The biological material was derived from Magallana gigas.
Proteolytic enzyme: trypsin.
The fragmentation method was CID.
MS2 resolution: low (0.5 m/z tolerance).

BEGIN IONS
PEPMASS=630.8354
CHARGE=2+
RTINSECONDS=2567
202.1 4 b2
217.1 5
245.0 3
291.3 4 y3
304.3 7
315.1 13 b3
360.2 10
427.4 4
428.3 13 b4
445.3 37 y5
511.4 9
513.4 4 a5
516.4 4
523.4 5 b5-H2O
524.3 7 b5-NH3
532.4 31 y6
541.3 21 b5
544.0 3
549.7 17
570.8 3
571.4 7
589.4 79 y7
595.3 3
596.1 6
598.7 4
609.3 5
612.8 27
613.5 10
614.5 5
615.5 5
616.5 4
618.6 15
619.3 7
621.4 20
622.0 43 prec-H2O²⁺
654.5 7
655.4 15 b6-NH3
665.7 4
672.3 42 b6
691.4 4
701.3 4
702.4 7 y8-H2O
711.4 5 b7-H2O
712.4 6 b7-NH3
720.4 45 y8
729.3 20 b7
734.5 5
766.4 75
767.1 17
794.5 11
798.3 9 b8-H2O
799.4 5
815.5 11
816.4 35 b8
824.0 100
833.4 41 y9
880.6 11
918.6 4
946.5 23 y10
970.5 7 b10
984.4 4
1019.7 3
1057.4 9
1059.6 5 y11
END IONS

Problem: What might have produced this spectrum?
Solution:
#1 SNIILMGSPGSGK (prob. 99%)

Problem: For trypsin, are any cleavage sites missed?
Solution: The peptide contains none.

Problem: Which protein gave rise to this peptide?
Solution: Threonine synthase-like 1 (CGI_10009616, K1PRV2), residues 211 to 223; it is shared, with other genes numbering 3.

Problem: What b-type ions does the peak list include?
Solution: b2, b3, b4, b5, b6, b7, b8 and b10.